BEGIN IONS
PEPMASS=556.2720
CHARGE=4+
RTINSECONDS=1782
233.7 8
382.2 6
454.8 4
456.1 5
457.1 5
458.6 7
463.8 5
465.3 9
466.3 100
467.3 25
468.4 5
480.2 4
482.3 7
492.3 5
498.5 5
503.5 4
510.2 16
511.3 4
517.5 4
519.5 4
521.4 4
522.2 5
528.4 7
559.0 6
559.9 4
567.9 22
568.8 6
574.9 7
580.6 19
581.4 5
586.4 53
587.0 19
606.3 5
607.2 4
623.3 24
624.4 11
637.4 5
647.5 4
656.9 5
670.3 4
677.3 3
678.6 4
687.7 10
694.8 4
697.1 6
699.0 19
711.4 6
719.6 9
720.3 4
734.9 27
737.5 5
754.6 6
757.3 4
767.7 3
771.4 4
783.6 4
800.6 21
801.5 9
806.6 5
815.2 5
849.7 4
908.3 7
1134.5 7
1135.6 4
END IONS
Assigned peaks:
  466.3 y4
  586.4 b14+++
  467.3 y4 M+1
  623.3 b5
  800.6 y13++
  699.0 y17+++
  510.2 b4
  624.4 b5 M+1
  687.7 y11++
  233.7 y4++
  581.4 y5
  606.3 b5-NH3
  720.3 b6
  511.3 b4 M+1
  757.3 b12++
Peptide matches:
1. KSYMIPENEFHHKDPPPR | secure, 99%
Mass error: -6.7 ppm; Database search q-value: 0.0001; Protein: THO complex subunit 2 (THOC2, Q8NI27); Location: 1177-1194; Protein's organism: Homo sapiens; Neutral mass: 2221.059 Da; Residues the ladder does not order: S2-M4, N8-H12, P15-R18

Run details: Sample: Homo sapiens. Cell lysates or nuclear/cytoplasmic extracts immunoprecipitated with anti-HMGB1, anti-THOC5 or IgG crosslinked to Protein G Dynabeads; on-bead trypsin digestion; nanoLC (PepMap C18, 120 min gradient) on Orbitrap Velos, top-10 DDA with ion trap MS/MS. Sample conditions: strain: PC-3; material: cancer cells; treatment: anti-THOC5 immunoprecipitation. The proteins had been digested by trypsin. The peptide ions were fragmented by CID; the mass spectrometer was LTQ Orbitrap Velos. Low-resolution MS/MS; allow 0.5 m/z on fragment masses.